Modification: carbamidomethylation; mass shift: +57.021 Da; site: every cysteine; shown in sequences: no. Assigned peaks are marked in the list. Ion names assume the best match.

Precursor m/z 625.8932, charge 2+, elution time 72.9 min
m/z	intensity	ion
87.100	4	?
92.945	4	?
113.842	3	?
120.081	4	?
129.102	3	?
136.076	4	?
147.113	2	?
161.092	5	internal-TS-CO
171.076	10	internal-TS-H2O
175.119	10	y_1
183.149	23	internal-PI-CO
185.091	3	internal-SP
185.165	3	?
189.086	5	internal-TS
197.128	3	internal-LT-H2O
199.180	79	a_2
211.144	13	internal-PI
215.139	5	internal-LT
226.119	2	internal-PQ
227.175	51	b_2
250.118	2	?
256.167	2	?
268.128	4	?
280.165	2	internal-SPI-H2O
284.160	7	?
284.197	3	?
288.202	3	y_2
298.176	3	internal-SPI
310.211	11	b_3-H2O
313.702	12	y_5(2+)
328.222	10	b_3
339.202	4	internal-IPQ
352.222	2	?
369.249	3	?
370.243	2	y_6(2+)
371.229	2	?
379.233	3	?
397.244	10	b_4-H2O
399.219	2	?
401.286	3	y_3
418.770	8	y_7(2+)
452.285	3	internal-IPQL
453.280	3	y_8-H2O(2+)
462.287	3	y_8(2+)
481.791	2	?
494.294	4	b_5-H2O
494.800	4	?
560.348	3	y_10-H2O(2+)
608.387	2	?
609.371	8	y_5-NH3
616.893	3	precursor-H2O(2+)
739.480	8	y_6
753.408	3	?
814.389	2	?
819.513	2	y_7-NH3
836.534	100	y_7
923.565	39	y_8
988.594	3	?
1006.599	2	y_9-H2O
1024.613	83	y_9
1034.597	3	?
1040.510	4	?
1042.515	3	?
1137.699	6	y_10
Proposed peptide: ILTSPIPQLIR
Probability: 0.99
Calculated mass: 1249.7758 Da
Explained intensity: 87%
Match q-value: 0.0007
Protein: Putative alkaline phosphatase (PBR_0795, D8E0H0)
Position in protein: 390-400
Organism: Segatella baroniae
Stretches of unproven order: P7-Q8

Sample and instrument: The material is from Segatella baroniae B14. Sample conditions: strain: B14; material: cells; medium: M2-B. Digested with trypsin. The spectra come from Q Exactive HF, and fragmentation was by HCD.